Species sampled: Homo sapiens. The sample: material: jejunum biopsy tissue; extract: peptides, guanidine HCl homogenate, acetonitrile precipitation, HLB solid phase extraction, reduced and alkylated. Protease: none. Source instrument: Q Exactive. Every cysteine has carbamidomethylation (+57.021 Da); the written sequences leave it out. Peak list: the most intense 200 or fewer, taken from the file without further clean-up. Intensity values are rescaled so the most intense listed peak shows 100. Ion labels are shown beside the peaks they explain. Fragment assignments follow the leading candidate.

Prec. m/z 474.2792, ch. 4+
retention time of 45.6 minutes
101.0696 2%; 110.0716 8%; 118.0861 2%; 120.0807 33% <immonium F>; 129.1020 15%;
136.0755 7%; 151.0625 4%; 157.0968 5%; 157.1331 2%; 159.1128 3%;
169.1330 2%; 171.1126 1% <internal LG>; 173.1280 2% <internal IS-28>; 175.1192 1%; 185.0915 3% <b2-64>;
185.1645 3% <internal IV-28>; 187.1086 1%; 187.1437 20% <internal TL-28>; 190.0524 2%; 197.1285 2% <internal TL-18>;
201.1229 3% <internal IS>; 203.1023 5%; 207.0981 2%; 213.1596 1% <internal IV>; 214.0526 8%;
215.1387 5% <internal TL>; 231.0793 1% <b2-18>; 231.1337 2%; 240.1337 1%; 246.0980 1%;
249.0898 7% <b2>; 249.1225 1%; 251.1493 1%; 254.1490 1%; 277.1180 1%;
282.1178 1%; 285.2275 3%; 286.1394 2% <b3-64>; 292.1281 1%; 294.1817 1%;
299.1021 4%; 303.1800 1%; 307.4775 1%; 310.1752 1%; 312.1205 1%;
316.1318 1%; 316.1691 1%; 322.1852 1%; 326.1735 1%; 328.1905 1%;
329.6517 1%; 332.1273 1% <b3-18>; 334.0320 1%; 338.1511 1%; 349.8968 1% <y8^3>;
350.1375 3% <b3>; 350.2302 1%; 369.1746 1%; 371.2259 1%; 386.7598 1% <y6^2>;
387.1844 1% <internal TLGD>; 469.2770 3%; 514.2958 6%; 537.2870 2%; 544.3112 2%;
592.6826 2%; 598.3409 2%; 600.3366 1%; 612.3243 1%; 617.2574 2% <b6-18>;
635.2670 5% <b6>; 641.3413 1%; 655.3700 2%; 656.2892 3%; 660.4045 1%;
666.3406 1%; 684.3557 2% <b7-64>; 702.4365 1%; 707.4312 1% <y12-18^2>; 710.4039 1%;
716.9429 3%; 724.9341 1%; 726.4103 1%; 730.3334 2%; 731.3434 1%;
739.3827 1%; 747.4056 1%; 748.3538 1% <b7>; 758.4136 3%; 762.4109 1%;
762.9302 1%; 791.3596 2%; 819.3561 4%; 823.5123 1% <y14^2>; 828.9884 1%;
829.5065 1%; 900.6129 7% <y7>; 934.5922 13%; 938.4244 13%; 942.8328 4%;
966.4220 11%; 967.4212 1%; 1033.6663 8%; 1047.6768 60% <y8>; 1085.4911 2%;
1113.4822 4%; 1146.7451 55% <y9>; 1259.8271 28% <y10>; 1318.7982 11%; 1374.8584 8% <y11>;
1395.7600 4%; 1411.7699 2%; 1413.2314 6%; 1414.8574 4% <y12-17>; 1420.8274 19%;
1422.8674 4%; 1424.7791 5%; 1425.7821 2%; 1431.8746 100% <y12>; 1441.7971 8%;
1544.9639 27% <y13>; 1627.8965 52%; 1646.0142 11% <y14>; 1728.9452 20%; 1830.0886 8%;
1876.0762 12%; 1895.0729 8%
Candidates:
* TM(+15.99)TLGDIVFKRISKRI 99%
Modified residues: oxidation on M2 | Formula: C84H148N24O23S | Theoretical neutral mass: 1893.0870 Da | Precursor mass error: +0.4 ppm | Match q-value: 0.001 | Source protein: Fatty acid-binding protein, liver (FABP1, P07148) | Stretches of unproven order: T1-M2, R11-I16